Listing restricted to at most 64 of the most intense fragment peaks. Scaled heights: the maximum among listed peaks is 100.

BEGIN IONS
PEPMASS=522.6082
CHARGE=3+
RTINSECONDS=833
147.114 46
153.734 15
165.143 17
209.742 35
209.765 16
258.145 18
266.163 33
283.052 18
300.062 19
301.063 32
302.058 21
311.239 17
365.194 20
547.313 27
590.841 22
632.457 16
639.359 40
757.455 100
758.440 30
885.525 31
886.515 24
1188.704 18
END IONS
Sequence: GAC(cam)PSAHKPLLGTEK (prob. 0.90)
Theoretical neutral mass: 1564.8032 Da
Mass error: -0.2 ppm
Matched intensity: 51%
Backbone bonds with an ion: 6 of 14
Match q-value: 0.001
Organism: Homo sapiens
Precursor neutral mass: 1564.803 Da
Peak identities:
147.11 → y1
258.15 → y2-H2O
266.16 → HK internal
547.31 → y5
590.84 → y11++
639.36 → y12++
757.46 → y7
885.53 → y8

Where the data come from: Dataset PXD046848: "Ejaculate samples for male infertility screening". The sample is from Homo sapiens. Sample conditions: material: seminal plasma; clinical group: healthy normozoospermic fertile. The enzyme used for digestion was trypsin. Note that the instrument was Q Exactive HF.